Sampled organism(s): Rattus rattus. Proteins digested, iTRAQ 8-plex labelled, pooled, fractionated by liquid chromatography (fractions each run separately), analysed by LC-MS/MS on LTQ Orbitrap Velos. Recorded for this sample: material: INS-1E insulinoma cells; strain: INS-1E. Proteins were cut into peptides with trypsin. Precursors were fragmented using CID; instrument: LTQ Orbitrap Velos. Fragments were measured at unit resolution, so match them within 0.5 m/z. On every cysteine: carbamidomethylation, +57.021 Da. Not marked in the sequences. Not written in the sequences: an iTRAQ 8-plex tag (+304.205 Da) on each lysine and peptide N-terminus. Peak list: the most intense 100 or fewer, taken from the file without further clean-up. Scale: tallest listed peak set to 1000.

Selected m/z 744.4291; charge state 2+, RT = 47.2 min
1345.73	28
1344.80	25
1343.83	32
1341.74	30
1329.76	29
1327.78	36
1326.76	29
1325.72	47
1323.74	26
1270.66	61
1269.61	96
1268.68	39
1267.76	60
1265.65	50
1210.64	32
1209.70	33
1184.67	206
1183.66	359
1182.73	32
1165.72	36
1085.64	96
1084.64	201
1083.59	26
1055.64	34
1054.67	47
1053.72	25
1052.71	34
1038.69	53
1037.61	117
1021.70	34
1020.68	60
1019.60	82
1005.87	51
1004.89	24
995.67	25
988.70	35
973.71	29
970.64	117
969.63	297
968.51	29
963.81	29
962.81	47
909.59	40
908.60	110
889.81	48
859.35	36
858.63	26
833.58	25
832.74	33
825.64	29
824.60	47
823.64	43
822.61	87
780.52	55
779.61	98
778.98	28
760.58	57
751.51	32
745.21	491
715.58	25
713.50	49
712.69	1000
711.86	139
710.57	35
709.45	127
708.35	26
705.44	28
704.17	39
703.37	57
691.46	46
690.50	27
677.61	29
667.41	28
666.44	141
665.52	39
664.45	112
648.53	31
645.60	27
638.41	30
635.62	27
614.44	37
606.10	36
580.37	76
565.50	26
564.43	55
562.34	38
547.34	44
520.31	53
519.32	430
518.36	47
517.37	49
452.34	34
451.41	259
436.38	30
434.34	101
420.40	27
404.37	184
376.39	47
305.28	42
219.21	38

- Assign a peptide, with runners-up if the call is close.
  {"VDFIEEK": "99%"}

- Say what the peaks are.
  y1 (451.41) | y2 (580.37) | y3 (709.45) | y4 (822.61) | y5 (969.63) | y6 (1084.64) | b1 (404.37) | b2 (519.32) | b3 (666.44) | b4 (779.61) | b5 (908.60) | b6 (1037.61) | y1-NH3 (434.34) | y3-H2O (691.46) | b3-H2O (648.53) | b6-H2O (1019.60) | a1 (376.39) | a3 (638.41) | a4 (751.51) | y1 13C (452.34) | b2 13C (520.31) | b3 13C (667.41) | y3 13C (710.57) | b4 13C (780.52) | y4 13C (823.64) | b5 13C (909.59) | y5 13C (970.64) | b6-H2O 13C (1020.68) | b6 13C (1038.69) | y6 13C (1085.64)

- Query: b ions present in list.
  b1, b2, b3, b4, b5 and b6.

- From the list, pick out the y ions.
  y1, y2, y3, y4, y5 and y6.